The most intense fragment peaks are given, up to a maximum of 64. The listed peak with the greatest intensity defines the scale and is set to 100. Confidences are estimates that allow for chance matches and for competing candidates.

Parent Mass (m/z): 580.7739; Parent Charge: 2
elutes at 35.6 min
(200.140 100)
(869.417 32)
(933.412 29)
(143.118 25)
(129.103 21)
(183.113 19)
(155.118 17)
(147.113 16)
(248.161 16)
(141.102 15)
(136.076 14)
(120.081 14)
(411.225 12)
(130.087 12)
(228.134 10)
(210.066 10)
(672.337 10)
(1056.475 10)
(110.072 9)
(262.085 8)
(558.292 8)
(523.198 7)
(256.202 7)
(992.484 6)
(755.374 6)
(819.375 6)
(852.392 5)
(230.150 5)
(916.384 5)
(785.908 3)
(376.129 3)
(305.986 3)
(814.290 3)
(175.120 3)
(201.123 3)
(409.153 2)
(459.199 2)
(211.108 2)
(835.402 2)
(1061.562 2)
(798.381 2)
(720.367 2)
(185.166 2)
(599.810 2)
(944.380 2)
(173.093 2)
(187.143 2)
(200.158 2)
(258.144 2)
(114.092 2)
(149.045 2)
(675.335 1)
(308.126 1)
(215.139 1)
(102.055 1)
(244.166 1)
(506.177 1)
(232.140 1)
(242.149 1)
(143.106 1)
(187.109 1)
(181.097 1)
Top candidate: NINM(ox)NFYTK, almost certain, 99%
Elemental formula: C51H77N13O16S; Theoretical neutral mass: 1159.5332 Da; Mass error: +0.0 ppm; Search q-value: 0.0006
Ion assignments: 120.081 (immonium F) | 129.103 (y1-H2O) | 130.087 (y1-NH3) | 136.076 (immonium Y) | 147.113 (y1) | 200.140 (a2) | 211.108 (b2-NH3) | 228.134 (b2) | 230.150 (y2-H2O) | 248.161 (y2) | 262.085 (int. NM(ox)) | 376.129 (int. NM(ox)N) | 409.153 (int. M(ox)NF) | 411.225 (y3) | 523.198 (int. NM(ox)NF) | 558.292 (y4) | 672.337 (y5) | 755.374 (y6-CH4SO) | 819.375 (y6) | 869.417 (y7-CH4SO) | 916.384 (y7-NH3) | 933.412 (y7)

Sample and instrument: The specimen is from Clostridioides difficile 630. Experimental condition: strain: 630; material: spores; extract: total spore proteins, urea 8 M. Protease: trypsin. Instrument: Q Exactive HF; fragmentation: HCD.